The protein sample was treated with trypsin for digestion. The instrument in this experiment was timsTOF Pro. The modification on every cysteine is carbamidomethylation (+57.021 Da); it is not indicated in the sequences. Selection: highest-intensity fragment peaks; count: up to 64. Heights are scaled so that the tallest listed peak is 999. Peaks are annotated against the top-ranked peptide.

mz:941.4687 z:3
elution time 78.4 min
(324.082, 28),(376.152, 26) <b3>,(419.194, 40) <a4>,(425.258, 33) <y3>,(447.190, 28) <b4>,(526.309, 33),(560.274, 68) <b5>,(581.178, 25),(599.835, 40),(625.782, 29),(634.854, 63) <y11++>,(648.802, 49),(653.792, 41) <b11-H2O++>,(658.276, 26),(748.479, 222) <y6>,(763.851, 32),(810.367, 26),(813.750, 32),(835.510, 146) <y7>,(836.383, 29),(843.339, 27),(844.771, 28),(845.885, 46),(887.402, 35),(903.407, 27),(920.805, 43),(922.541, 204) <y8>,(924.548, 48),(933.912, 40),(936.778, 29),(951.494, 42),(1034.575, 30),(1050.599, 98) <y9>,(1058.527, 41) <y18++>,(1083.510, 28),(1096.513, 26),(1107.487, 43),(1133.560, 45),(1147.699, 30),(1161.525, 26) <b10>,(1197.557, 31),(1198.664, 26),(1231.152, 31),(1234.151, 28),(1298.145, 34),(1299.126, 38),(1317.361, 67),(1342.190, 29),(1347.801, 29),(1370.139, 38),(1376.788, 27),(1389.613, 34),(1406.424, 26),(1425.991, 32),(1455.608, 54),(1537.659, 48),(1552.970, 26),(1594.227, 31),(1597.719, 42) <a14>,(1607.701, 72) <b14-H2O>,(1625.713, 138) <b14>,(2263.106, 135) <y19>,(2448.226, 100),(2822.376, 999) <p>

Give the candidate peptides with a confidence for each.
VEM(ox)ALFTDHTYTEAFQSSPLIHLR
Confidence: 99%

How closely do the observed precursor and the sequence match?
The error is +3.5 ppm, given a calculated m/z of 941.4654.

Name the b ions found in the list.
b3, b4, b5, b10 and b14.